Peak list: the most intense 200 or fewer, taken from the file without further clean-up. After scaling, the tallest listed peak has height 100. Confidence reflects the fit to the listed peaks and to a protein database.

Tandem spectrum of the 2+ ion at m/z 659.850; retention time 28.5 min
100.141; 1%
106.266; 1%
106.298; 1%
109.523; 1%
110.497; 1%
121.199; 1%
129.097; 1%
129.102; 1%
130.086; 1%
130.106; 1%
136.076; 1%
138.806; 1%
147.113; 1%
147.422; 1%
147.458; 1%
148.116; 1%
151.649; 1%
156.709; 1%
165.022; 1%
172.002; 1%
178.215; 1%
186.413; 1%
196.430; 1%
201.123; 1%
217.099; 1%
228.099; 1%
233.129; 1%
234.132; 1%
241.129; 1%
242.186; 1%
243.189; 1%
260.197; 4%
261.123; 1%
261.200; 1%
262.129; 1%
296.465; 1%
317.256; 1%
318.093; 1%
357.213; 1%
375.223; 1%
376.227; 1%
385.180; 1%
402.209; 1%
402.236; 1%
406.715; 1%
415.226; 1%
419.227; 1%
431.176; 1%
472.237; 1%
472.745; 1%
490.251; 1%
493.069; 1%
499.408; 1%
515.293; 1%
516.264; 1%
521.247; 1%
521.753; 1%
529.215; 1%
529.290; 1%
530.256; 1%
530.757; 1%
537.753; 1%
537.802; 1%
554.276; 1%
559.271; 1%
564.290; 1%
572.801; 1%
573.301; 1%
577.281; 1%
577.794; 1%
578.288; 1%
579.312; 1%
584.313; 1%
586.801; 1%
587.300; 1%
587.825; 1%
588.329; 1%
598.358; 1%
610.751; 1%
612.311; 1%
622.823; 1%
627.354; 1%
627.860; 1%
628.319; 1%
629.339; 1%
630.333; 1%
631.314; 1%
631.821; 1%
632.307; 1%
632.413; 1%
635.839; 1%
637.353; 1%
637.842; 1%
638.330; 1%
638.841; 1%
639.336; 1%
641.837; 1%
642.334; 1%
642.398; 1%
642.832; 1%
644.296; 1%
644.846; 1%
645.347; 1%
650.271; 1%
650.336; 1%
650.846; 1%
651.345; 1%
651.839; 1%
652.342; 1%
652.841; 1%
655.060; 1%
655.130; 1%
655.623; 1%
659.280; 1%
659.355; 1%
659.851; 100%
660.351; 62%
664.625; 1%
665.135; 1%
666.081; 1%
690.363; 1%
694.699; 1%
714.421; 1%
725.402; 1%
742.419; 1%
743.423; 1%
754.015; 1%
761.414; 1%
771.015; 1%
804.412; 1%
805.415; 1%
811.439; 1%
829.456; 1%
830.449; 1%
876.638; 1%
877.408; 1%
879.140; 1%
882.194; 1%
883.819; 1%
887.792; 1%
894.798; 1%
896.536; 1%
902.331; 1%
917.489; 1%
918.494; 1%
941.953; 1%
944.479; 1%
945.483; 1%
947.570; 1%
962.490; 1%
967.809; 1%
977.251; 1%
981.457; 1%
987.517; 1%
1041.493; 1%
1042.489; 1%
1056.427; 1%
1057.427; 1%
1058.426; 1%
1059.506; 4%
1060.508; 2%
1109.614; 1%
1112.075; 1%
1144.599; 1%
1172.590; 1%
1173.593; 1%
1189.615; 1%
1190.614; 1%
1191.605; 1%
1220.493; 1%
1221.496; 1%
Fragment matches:
y1 147.11
y2 260.20
y3 375.22
y4 490.25
y5 577.28
y6 690.36
y7 804.41
y8 917.49
y10^2 587.83
b4 402.21
b5 515.29
b6 629.34
b7 742.42
b8 829.46
b8^2 415.23
b9 944.48
b9^2 472.75
b10 1059.51
b10^2 530.26
b11 1172.59
b11^2 586.80
y1-H2O 129.10
y1-NH3 130.09
y2-H2O 242.19
y3-H2O 357.21
y4-H2O 472.24
y5-H2O 559.27
y10-NH3^2 579.31
y11-NH3^2 622.82
b3-H2O 228.10
b4-NH3 385.18
b6-NH3 612.31
b8-H2O 811.44
b8-NH3^2 406.72
b10-H2O 1041.49
b10-H2O^2 521.25
b11-H2O^2 577.79
a7 714.42
a11 1144.60
parent-H2O^2 650.85
parent^2 659.85
internal-IS 201.12
internal-SDD 318.09
internal-ISDD 431.18
y1-H2O iso1 130.11
y1 iso1 148.12
y2-H2O iso1 243.19
y2 iso1 261.20
y3 iso1 376.23
b10^2 iso1 530.76
y5 iso1 578.29
b11^2 iso1 587.30
y10^2 iso1 588.33
parent-H2O^2 iso1 651.35
parent^2 iso1 660.35
b7 iso1 743.42
y7 iso1 805.42
y8 iso1 918.49
b9 iso1 945.48
b10-H2O iso1 1042.49
b10 iso1 1060.51
b11 iso1 1173.59
Peptide matches:
* GSTRLNISDDLK: confident
Cleavages seen: 9 of 11 | Measured neutral mass: 1317.685 Da

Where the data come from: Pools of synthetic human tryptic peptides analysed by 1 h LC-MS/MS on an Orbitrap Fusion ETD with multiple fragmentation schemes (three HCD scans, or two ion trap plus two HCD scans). Experimental condition: run type: standard. Ions fragmented via HCD. The peptides are synthetic standards.